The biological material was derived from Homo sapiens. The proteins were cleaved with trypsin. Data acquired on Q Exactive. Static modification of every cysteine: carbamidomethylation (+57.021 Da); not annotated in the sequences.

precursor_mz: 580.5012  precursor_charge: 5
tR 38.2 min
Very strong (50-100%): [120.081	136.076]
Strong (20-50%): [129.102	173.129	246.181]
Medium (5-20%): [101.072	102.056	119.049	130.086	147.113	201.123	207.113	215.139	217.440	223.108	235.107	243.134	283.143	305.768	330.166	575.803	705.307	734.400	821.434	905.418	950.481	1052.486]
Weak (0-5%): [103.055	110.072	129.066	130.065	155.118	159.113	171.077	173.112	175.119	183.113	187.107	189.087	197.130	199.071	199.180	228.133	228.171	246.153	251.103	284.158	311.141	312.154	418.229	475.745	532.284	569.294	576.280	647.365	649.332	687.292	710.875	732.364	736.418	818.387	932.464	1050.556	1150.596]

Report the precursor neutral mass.
Evaluating 5 × (m/z − 1.00728) gives 2897.470 Da.

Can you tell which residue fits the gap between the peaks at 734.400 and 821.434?
With a residue mass of 87.032, serine (S) matches the gap of 87.034.

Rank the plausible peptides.
GAVDHKLSLESLTSYFSIESSTKGDVK (99%)

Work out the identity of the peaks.
101.072 = a2, 102.056 = immonium E, 110.072 = immonium H, 120.081 = immonium F, 129.066 = b2, 129.102 = y1-H2O, 130.086 = y1-NH3, 136.076 = immonium Y, 147.113 = y1, 171.077 = internal TS-H2O, 173.129 = internal LS-CO, 183.113 = internal LS-H2O, 189.087 = internal TS, 197.130 = internal LT-H2O, 201.123 = internal LS, 207.113 = internal FS-CO, 215.139 = internal LT, 223.108 = internal SY-CO, 228.133 = b3, 228.171 = y2-H2O, 235.107 = internal FS, 243.134 = internal LE, 246.181 = y2, 251.103 = internal SY, 312.154 = internal SLE-H2O, 330.166 = internal SLE, 418.229 = y4, 475.745 = y9++, 532.284 = y10++, 569.294 = b11++, 575.803 = y11++, 647.365 = y6, 649.332 = y12++, 710.875 = b14-H2O++, 734.400 = y7, 821.434 = y8, 932.464 = y9-H2O, 950.481 = y9, 1050.556 = b10, 1150.596 = y11